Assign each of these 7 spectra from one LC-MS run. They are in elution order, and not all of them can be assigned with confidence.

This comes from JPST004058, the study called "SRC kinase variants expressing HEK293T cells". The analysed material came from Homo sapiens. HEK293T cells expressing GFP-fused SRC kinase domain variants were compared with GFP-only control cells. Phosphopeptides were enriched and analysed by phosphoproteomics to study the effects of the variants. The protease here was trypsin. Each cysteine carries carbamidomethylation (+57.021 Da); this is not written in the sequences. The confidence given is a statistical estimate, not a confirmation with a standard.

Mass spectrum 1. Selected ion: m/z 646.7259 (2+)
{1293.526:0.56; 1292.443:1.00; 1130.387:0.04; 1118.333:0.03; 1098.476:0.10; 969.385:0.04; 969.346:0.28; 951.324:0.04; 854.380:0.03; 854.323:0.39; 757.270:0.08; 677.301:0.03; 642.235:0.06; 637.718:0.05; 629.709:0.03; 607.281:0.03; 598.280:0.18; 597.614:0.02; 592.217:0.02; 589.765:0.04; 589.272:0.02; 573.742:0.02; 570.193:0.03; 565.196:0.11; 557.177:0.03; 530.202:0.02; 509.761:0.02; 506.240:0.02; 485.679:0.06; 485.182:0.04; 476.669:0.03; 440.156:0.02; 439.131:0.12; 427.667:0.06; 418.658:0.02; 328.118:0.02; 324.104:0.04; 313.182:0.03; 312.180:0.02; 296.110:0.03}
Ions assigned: 296.110 (a2); 312.180 (y2); 324.104 (b2); 328.118 (internal DPD); 418.658 (y6-H2O++); 427.667 (y6++); 439.131 (b3); 476.669 (y7-NH3++); 485.182 (y7++); 565.196 (y8++); 637.718 (parent-H2O++); 642.235 (y4); 757.270 (y5); 854.323 (y6); 969.346 (y7); 1118.333 (b8); 1292.443 (parent)
Call: YCDPDSY(+79.97)HR - near certain, 99%
Modified residues: phosphorylation on Y7 | Monoisotopic mass: 1291.4329 Da | Matched intensity: 62%

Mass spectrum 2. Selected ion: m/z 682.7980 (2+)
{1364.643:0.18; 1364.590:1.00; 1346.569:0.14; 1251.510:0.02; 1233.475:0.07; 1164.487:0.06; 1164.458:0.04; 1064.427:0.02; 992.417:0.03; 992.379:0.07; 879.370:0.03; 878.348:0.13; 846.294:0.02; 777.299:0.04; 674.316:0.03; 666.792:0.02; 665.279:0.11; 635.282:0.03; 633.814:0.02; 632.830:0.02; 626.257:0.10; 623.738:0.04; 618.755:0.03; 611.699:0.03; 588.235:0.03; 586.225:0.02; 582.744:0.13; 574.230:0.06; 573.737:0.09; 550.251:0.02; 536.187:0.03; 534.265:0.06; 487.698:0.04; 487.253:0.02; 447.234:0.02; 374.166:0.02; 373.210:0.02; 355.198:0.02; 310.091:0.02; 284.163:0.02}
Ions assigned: 284.163 (b3-H2O); 355.198 (b4-H2O); 373.210 (b4); 374.166 (internal STAN); 447.234 (y3); 487.253 (b5); 487.698 (y7-H2O++); 534.265 (y4); 573.737 (y9-H2O++); 574.230 (y9-NH3++); 582.744 (y9++); 626.257 (y10++); 633.814 (parent-H3PO4++); 777.299 (y5); 878.348 (y6); 992.379 (y7); 1164.458 (y9); 1251.510 (y10); 1364.590 (parent)
Call: LSTANTY(+79.97)SYHK - near certain, 98%
Modified residues: phosphorylation on Y7 | Monoisotopic mass: 1363.5809 Da | Matched intensity: 66%

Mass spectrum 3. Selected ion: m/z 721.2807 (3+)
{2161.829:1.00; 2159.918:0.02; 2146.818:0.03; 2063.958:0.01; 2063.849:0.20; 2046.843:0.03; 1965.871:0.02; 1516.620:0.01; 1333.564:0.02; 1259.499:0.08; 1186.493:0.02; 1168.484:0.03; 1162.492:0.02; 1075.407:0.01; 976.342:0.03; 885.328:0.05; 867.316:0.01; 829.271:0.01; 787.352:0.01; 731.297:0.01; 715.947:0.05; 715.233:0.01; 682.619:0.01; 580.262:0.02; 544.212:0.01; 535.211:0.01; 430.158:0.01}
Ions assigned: 535.211 (b9-H2O++); 544.212 (b9++); 715.233 (y5); 731.297 (y6-H3PO4); 829.271 (y6); 885.328 (b7-H2O); 976.342 (y7); 1075.407 (y8); 1168.484 (b10-H2O); 1186.493 (b10); 1259.499 (y10); 1333.564 (b11); 1516.620 (b13-H3PO4); 2161.829 (parent)
Call: ERDHS(+79.97)PTPSVFNS(+79.97)DEER - likely, 75% / ERDHSPT(+79.97)PSVFNS(+79.97)DEER - long shot, 15%
Too few site-determining ions to place the modification firmly.

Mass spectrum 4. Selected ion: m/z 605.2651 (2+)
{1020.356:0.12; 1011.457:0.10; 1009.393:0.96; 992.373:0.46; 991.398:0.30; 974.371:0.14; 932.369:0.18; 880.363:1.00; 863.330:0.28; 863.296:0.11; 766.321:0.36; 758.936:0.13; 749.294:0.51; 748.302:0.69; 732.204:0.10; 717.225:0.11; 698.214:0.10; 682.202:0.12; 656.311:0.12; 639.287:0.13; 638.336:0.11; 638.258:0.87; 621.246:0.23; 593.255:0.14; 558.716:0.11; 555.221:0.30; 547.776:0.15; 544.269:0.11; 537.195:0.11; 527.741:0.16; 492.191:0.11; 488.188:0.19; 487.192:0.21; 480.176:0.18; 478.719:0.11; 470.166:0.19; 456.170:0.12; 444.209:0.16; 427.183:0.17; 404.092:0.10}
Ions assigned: 427.183 (b4-NH3); 444.209 (b4); 638.258 (y4); 748.302 (y5-H2O); 749.294 (y5-NH3); 766.321 (y5); 863.330 (y6-NH3); 880.363 (y6); 991.398 (y7-H2O); 992.373 (y7-NH3); 1009.393 (y7)
Call: SLENQTY(+79.97)FK - near certain, 99%
Modified residues: phosphorylation on Y7 | Monoisotopic mass: 1208.5115 Da | Matched intensity: 59%

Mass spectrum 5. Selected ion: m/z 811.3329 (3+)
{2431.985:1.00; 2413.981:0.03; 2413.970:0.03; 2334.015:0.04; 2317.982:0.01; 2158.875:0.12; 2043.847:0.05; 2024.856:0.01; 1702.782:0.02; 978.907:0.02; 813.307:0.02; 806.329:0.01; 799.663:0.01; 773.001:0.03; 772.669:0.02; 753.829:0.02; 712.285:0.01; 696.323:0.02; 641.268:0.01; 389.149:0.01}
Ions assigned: 389.149 (b3); 641.268 (y5); 696.323 (y12++); 712.285 (b12++); 753.829 (y13++); 978.907 (y17++); 1702.782 (y15); 2043.847 (y18); 2158.875 (y19); 2431.985 (parent)
Call: SWDSSS(+79.97)PVDRPEPEAAS(+79.97)PTTR - toss-up, 45% / SWDSS(+79.97)SPVDRPEPEAAS(+79.97)PTTR - long shot, 20% / SWDSSS(+79.97)PVDRPEPEAASPT(+79.97)TR - long shot, 5% / SWDSSS(+79.97)PVDRPEPEAASPTT(+79.97)R - long shot, 5%
Too few site-determining ions to place the modification firmly.

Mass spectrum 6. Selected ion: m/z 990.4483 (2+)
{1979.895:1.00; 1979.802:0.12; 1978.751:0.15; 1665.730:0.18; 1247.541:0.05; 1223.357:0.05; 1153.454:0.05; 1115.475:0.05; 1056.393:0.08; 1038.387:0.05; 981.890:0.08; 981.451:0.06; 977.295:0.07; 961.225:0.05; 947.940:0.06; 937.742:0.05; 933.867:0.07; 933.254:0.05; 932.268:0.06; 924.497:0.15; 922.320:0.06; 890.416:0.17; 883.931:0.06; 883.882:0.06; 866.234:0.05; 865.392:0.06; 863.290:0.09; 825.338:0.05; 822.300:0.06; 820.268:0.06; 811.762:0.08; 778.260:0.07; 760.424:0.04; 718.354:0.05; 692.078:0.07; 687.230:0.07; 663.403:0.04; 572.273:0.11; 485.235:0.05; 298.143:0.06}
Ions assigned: 298.143 (b3-NH3); 572.273 (y6); 883.882 (y17++); 924.497 (y10); 981.451 (parent-H2O++); 1038.387 (b9-H2O); 1056.393 (b9); 1153.454 (b10); 1665.730 (y16)
Call: NVTPNSY(+79.97)AEPLAAPGGGER - very likely, 90%
Modified residues: phosphorylation on Y7 | Monoisotopic mass: 1978.8786 Da | Matched intensity: 21%

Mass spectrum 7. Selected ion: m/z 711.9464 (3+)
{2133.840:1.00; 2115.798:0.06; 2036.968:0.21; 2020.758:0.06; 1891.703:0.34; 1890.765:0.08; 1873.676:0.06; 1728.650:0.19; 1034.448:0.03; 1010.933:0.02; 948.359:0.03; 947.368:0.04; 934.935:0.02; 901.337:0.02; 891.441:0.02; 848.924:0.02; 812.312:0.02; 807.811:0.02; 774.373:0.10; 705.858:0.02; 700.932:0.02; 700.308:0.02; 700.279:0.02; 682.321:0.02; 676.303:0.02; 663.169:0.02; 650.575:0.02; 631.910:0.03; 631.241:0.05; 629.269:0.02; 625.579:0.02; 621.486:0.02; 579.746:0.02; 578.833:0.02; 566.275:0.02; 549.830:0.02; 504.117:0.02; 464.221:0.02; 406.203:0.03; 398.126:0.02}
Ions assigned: 406.203 (b3); 464.221 (y4); 629.269 (y10++); 631.241 (y14+++); 807.811 (y12++); 901.337 (b13++); 1728.650 (y13); 1873.676 (y14-H2O); 1891.703 (y14); 2020.758 (y15); 2133.840 (parent)
Call: LEYNY(+79.97)NSHNVY(+79.97)IMADK - very likely, 85%
Modified residues: phosphorylation on Y5 and phosphorylation on Y11 | Monoisotopic mass: 2132.8316 Da | Matched intensity: 64%